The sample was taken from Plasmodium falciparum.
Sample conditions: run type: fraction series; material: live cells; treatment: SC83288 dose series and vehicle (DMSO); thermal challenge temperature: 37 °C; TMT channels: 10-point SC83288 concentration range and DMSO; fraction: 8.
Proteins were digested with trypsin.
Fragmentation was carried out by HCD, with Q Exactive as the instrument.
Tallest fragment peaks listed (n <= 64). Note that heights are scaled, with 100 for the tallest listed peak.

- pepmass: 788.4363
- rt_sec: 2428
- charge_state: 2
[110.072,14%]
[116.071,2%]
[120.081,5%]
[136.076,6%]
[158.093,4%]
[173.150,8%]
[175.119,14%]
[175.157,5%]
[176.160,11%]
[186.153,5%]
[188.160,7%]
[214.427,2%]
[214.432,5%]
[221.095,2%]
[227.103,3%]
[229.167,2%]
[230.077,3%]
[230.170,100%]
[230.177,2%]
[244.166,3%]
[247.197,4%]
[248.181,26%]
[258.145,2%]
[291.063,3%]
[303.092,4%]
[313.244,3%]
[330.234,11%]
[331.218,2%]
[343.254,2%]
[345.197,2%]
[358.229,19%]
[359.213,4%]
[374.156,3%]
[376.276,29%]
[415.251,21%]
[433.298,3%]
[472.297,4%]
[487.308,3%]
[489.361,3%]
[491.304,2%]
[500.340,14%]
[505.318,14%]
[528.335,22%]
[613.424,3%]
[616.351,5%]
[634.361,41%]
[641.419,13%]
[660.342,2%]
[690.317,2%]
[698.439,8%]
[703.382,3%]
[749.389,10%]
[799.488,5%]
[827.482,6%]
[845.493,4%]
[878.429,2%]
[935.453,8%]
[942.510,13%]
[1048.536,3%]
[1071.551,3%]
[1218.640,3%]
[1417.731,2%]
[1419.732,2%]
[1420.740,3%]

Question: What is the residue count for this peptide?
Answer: It has 10 residues.

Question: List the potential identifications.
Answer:
1. (tmt)-QGLLGEN(deam)EEK(tmt)	99%

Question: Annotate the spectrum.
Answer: 230.170 -> cleaved tag, 330.234 -> a1, 358.229 -> b1, 376.276 -> y1, 415.251 -> b2, 487.308 -> y2-H2O, 500.340 -> a3, 505.318 -> y2, 528.335 -> b3, 613.424 -> a4, 616.351 -> y3-H2O, 634.361 -> y3, 641.419 -> b4, 698.439 -> b5, 749.389 -> y4, 799.488 -> a6, 827.482 -> b6, 878.429 -> y5, 935.453 -> y6, 942.510 -> b7, 1048.536 -> y7, 1071.551 -> b8, 1218.640 -> y9

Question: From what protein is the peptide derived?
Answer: 40S ribosomal protein S9, putative (PF3D7_0520000, Q8I3R0), residues 83 to 92.